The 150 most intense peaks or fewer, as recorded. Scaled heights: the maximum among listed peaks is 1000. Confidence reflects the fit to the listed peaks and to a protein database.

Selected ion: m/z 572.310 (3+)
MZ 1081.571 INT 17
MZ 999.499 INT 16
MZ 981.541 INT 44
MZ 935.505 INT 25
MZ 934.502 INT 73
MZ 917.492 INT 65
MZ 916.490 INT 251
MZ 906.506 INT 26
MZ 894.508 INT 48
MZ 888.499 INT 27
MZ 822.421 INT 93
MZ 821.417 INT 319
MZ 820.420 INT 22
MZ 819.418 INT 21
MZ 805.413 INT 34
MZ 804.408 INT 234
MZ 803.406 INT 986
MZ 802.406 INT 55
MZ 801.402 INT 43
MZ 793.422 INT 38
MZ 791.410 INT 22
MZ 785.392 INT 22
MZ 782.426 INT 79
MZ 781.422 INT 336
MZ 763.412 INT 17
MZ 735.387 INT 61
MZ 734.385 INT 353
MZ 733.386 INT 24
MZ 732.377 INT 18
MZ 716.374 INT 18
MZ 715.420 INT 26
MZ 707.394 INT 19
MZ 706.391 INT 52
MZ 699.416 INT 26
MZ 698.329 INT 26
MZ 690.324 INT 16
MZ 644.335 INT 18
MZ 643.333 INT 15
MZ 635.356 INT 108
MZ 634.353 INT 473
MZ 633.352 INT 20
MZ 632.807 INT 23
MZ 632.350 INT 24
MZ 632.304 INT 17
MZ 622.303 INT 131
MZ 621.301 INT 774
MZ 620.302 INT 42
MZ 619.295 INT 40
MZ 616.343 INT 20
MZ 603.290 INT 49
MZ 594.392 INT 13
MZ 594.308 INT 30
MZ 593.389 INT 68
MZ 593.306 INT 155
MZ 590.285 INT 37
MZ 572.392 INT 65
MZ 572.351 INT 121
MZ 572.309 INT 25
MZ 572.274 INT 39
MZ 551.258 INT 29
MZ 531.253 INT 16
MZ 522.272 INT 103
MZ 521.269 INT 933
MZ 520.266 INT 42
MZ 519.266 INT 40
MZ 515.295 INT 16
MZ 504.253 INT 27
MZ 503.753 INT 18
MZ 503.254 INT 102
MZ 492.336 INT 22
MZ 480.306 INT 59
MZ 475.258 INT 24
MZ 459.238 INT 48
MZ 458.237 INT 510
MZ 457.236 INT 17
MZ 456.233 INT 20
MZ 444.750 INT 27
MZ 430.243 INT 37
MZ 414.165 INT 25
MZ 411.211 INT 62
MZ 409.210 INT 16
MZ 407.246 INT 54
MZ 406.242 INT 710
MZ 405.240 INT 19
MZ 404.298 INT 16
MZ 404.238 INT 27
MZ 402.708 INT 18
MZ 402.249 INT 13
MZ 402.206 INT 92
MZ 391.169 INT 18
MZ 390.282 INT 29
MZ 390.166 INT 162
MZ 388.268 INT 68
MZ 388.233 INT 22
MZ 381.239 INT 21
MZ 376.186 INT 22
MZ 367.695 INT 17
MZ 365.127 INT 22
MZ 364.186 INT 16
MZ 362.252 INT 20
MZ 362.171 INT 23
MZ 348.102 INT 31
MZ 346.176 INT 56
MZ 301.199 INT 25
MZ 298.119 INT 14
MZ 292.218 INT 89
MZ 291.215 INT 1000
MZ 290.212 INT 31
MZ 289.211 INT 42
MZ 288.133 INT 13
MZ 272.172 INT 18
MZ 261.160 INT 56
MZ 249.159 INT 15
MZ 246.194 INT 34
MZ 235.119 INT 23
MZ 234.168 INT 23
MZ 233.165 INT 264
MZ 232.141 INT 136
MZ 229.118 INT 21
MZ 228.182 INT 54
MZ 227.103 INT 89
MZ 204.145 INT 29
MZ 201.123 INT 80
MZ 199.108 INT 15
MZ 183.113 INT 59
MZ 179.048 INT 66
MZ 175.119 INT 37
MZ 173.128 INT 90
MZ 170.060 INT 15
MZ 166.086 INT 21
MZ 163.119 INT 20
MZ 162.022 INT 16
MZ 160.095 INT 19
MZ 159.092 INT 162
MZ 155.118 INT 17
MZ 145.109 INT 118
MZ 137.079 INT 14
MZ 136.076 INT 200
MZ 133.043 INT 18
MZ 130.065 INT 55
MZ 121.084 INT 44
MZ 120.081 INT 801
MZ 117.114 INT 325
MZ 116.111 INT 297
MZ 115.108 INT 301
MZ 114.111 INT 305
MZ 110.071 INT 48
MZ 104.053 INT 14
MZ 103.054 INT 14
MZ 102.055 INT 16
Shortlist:
1) (itraq4)-SPEYLSLFIDDK(itraq4) (99%)
Mods: an iTRAQ 4-plex tag on the N-terminus and an iTRAQ 4-plex tag on K12 | Molecular formula: C74[13C]6H123N15[15N]2O24 | Calculated mass: 1713.9069 Da
Peak identities:
291.215	y1
406.242	y2
521.269	y3
634.353	y4
781.422	y5
894.508	y6
981.541	y7
232.141	b1
458.237	b3
621.301	b4
734.385	b5
821.417	b6
934.502	b7
1081.571	b8
388.233	y2-H2O
503.254	y3-H2O
616.343	y4-H2O
763.412	y5-H2O
733.386	y11-H2O++
603.290	b4-H2O
716.374	b5-H2O
803.406	b6-H2O
916.490	b7-H2O
204.145	a1
301.199	a2
430.243	a3
593.306	a4
706.391	a5
793.422	a6
906.506	a7
572.309	precursor+++
173.128	int LS-CO
183.113	int LS-H2O
199.108	int PE-CO
201.123	int LS
227.103	int PE
229.118	int ID
233.165	int LF-CO
261.160	int LF
346.176	int YLS-H2O
364.186	int YLS
376.186	int FID
390.166	int PEY
590.285	int PEYLS
102.055	E immonium
120.081	F immonium
136.076	Y immonium
145.109	whole tag
114.111	tag reporter
115.108	tag reporter
116.111	tag reporter
117.114	tag reporter
121.084	F immonium M+1
137.079	Y immonium M+1
234.168	int LF-CO M+1
292.218	y1 M+1
391.169	int PEY M+1
407.246	y2 M+1
459.238	b3 M+1
504.253	y3-H2O M+1
522.272	y3 M+1
594.308	a4 M+1
622.303	b4 M+1
635.356	y4 M+1
707.394	a5 M+1
735.387	b5 M+1
782.426	y5 M+1
804.408	b6-H2O M+1
805.413	b6-H2O M+2
822.421	b6 M+1
917.492	b7-H2O M+1
935.505	b7 M+1

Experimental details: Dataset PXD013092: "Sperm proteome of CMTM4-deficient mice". The sample under study is from Mus musculus. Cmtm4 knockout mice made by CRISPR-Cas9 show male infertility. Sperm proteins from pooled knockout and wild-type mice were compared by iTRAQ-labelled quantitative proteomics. Sample conditions: material: sperm; itraq mix: Cmtm4 knockout and wild type. Peptides were produced with trypsin as the protease. The peptides were measured on Q Exactive.